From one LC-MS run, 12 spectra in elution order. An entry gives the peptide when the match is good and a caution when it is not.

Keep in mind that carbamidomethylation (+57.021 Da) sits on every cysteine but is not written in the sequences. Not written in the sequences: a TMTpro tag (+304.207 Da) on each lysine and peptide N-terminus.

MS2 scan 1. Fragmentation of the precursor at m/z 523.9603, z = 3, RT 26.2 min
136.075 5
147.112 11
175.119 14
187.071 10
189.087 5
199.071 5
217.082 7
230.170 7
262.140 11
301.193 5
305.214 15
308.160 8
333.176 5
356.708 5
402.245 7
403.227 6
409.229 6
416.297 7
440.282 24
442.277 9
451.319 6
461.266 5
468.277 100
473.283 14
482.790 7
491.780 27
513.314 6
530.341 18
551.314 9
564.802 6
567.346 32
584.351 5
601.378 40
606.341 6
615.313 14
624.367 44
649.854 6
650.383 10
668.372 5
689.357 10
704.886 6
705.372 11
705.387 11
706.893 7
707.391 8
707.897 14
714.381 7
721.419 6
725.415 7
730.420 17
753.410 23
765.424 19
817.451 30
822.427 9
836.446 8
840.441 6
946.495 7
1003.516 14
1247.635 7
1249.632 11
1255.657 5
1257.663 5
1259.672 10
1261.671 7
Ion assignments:
y1 +R	175.119
y4 +IGP	442.277
y6 +PE	668.372
y7 +P	765.424
y8++ +R	461.266
b4++	403.227
b7++ +PPE	564.802
b9++ +IG	649.854
whole tag	305.214
Candidates, best first:
1) NTERPPEIGPR - 90%

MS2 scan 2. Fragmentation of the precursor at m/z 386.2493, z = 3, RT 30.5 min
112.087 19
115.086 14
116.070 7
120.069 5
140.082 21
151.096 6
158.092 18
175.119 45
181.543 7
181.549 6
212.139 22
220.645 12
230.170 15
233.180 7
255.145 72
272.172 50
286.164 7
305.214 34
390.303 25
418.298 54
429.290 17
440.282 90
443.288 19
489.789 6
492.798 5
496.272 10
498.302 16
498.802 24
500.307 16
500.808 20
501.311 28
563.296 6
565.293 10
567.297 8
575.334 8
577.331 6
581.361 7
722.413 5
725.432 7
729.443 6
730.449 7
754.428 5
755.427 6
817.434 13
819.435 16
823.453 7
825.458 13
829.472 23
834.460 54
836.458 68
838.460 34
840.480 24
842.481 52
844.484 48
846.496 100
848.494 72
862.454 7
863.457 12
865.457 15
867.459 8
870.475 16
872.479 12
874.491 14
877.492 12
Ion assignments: none
Candidates, best first: not identified

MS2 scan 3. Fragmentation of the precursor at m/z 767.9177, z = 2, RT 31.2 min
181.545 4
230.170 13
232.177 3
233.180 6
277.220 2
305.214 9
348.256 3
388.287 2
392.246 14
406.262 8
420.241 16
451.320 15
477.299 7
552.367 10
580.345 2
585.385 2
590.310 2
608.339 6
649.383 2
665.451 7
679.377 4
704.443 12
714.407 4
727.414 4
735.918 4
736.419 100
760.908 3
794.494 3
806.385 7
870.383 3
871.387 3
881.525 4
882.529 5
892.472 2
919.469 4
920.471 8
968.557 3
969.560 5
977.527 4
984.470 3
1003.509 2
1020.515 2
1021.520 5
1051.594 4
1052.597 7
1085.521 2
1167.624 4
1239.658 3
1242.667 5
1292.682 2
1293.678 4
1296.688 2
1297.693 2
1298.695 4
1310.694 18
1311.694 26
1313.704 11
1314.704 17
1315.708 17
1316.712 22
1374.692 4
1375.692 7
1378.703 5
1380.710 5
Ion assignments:
y1 +K	451.320
y2 +T	552.367
y3 +L	665.451
y4 +E	794.494
y5 +S	881.525
y6 +S	968.557
b1 +D	420.241
b5	870.383
y7-CH4SO	1051.594
b3-CH4SO	590.310
b5-CH4SO	806.385
b6-CH4SO	919.469
b7-CH4SO	1020.515
a1	392.246
prec-CH4SO++	735.918
whole tag	305.214
Candidates, best first:
1) DM(ox)SSELTK - 99%

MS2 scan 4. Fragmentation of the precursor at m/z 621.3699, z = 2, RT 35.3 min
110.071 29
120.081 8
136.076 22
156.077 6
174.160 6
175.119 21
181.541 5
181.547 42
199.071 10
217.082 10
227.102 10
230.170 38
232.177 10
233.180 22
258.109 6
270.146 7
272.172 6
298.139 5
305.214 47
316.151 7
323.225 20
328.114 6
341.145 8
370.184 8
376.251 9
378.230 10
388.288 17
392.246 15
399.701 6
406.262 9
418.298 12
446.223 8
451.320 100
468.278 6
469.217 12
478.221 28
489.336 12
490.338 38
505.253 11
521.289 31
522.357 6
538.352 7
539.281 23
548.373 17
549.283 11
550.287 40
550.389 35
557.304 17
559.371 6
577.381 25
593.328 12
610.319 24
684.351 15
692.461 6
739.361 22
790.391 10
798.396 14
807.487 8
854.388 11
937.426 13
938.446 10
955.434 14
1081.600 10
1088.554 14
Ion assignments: none
Candidates, best first: none found

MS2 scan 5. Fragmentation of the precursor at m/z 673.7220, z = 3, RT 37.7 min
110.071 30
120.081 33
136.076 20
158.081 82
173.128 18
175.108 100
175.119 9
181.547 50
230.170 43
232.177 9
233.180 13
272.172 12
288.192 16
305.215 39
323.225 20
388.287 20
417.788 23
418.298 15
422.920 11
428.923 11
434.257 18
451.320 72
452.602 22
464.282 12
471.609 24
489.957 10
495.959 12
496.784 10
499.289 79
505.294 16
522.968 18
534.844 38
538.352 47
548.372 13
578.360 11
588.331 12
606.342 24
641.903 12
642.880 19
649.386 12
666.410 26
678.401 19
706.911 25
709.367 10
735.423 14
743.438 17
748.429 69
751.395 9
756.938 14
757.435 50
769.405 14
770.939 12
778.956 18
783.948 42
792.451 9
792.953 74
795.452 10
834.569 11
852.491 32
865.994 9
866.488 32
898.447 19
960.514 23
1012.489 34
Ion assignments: none
Candidates, best first: not identified

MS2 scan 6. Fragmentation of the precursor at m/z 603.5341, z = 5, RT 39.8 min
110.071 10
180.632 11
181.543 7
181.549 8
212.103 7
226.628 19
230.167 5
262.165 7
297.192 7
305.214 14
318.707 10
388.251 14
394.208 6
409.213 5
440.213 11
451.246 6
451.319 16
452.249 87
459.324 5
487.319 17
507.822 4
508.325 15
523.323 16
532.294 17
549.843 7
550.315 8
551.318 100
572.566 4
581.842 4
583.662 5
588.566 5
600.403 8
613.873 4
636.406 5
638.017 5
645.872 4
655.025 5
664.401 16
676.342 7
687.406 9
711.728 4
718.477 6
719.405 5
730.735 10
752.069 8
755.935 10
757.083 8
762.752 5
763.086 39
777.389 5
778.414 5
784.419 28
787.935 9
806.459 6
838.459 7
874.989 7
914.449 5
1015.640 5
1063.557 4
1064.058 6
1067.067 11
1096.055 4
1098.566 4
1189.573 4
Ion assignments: none
Candidates, best first: unassigned

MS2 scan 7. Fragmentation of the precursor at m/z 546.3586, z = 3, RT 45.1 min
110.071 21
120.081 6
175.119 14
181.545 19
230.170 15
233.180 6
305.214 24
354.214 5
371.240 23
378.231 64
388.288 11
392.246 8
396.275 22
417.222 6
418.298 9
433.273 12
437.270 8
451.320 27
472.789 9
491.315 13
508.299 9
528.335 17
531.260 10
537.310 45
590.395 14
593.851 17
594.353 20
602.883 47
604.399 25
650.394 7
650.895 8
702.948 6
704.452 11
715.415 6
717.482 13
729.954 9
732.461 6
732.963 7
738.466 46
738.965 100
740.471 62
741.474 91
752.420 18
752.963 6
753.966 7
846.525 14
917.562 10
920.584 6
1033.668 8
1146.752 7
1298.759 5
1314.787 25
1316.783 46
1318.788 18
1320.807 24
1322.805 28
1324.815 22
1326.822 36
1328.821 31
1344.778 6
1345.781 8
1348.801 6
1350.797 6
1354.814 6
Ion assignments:
y1 +K	451.320
y4++ +AIR	396.275
y5 +E	920.584
y6 +L	1033.668
y7 +L	1146.752
b1 +S	392.246
b2 +V	491.315
b3 +L	604.399
b4 +L	717.482
b5 +E	846.525
b6 +A	917.562
y2-NH3	590.395
whole tag	305.214
Candidates, best first:
1) SVLLEAIRK - 90%

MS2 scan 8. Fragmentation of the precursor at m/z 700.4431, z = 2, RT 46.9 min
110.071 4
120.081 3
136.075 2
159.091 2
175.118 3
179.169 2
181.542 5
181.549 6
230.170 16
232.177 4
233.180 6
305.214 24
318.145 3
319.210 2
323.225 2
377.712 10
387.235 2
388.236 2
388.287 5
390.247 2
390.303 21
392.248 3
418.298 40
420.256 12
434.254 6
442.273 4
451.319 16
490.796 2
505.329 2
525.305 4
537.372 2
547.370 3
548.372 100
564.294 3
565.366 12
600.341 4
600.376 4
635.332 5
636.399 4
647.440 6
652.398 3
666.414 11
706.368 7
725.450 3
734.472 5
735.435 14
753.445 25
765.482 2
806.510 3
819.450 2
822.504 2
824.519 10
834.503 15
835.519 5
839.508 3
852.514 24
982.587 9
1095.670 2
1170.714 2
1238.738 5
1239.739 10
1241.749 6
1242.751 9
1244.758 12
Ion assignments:
y1 +K	451.319
y2 +P	548.372
y3 +V	647.440
y4 +S	734.472
y5 +T	835.519
y6 +F	982.587
b1 +I	418.298
b2 +F	565.366
b3 +T	666.414
b4 +S	753.445
b5 +V	852.514
b4-H2O	735.435
b5-H2O	834.503
a1	390.303
a2	537.372
a4	725.450
a5	824.519
immonium F	120.081
whole tag	305.214
Candidates, best first:
1) IFTSVPK - 99%

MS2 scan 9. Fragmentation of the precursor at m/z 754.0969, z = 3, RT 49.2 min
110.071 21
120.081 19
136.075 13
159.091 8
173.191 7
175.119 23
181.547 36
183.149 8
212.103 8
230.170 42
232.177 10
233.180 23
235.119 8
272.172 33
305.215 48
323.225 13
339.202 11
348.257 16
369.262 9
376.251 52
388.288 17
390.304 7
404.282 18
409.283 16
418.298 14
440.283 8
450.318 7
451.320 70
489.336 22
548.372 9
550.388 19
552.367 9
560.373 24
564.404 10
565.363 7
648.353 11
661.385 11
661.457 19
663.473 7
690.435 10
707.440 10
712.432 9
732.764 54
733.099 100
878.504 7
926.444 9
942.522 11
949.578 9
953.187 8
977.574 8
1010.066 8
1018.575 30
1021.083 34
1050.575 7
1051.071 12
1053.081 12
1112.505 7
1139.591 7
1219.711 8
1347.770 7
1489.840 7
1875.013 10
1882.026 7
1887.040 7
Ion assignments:
y1 +K	451.320
y2 +L	564.404
y3 +P	661.457
y4++ +R	409.283
b1 +A	376.251
b2 +L	489.336
b3 +A	560.373
b4 +F	707.440
b6 +NG	878.504
b7 +V	977.574
y8-CH4SO	1219.711
y11-CH4SO	1489.840
a1	348.257
a7	949.578
prec-CH4SO+++	732.764
immonium F	120.081
whole tag	305.215
prec-CH4SO+++ iso1	733.099
Candidates, best first:
1) ALAFNGVM(ox)FGDRPLK - 99%
Likely interfering peptide: VEDYDADEEVQLVK (3+), giving y2 550.388, b3 648.353, y3 663.473, b5 926.444, b7 1112.505

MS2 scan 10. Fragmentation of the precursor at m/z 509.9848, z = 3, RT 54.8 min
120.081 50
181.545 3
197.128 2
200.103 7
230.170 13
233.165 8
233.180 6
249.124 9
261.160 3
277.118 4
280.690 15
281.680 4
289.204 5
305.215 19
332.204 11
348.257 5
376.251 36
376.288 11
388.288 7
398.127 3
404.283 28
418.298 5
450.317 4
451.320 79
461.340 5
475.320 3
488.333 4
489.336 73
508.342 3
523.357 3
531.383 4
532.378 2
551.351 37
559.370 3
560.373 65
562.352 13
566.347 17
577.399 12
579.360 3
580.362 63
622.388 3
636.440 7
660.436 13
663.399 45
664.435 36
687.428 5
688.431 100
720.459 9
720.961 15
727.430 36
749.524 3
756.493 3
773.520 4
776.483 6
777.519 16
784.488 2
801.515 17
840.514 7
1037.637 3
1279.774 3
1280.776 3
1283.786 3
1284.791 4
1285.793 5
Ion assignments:
y1 +K	451.320
y2 +E	580.362
y3 +F	727.430
y4 +L	840.514
b1 +A	376.251
b2 +I	489.336
b3 +A	560.373
b4 +Q	688.431
b5 +L	801.515
y2-H2O	562.352
y2-H2O++	281.680
b5-NH3	784.488
a1	348.257
a2	461.340
a3	532.378
a4	660.436
a5	773.520
int(AQ)	200.103
int(LF-CO)	233.165
int(FE-CO)	249.124
int(LF)	261.160
int(FE)	277.118
immonium F	120.081
whole tag	305.215
Candidates, best first:
1) AIAQLFEK - 99%

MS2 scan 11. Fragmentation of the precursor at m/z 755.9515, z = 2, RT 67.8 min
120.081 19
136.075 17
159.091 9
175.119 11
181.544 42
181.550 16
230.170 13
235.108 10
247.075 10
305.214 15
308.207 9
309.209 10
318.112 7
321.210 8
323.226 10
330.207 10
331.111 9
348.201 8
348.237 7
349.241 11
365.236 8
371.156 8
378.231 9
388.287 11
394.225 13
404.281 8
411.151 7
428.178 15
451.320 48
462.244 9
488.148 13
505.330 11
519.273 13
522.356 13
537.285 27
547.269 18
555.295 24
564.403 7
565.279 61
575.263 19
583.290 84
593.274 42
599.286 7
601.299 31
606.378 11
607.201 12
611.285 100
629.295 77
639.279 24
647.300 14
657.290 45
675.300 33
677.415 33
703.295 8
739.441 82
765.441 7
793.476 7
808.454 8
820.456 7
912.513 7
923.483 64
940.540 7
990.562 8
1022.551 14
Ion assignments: none
Candidates, best first: unidentified

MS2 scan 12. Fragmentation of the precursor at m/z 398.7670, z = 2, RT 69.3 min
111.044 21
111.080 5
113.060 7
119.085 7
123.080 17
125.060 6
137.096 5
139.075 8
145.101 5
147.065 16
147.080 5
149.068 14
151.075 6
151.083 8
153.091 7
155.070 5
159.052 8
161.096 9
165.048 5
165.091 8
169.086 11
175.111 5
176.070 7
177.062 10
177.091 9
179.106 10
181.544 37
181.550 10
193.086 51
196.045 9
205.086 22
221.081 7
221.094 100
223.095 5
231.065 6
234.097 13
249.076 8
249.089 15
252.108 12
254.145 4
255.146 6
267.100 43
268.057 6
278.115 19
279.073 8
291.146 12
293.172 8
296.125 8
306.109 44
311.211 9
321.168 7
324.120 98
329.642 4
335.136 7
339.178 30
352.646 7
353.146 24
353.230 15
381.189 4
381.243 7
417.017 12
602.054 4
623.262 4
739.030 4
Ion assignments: none
Candidates, best first: no confident match

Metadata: Sampled organism(s): Mus musculus. Proteolytic enzyme: trypsin. Acquisition: HCD on Orbitrap Eclipse.